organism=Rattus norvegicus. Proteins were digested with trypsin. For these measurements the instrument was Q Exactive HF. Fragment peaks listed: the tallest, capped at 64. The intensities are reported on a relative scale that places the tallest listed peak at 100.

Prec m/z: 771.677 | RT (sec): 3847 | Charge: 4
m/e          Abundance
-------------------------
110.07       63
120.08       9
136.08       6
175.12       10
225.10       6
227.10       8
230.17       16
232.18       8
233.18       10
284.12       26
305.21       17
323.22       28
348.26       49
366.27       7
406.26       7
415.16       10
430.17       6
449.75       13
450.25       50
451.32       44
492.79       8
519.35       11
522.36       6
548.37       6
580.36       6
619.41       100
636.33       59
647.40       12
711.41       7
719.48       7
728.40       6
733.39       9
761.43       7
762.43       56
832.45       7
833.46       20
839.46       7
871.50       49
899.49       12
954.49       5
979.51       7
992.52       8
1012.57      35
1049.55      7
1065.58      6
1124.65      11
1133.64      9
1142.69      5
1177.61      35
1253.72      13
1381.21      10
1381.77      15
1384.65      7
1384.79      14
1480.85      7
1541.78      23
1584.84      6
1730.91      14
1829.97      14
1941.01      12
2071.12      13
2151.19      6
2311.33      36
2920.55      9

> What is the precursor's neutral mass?
The calculation (m/z − 1.00728) × 4 returns 3082.679 Da.

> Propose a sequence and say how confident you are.
* (tmtpro)-TIQDHLLQVEESK(tmtpro)DQMEK(tmtpro): 99%

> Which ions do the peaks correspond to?
ion	m/z
imm. H	110.07
whole tag	305.21
b1	406.26
b5²⁺	450.25
y1	451.32
b2	519.35
y2	580.36
a3	619.41
b3	647.40
y3	711.41
b4	762.43
y4	839.46
a5	871.50
b5	899.49
y5	954.49
b6	1012.57
b8	1253.72
y8-H2O	1584.84
y11-H2O	1941.01

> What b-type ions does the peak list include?
b1, b2, b3, b4, b5, b6 and b8.

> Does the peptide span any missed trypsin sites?
Missed sites: 1, after K13.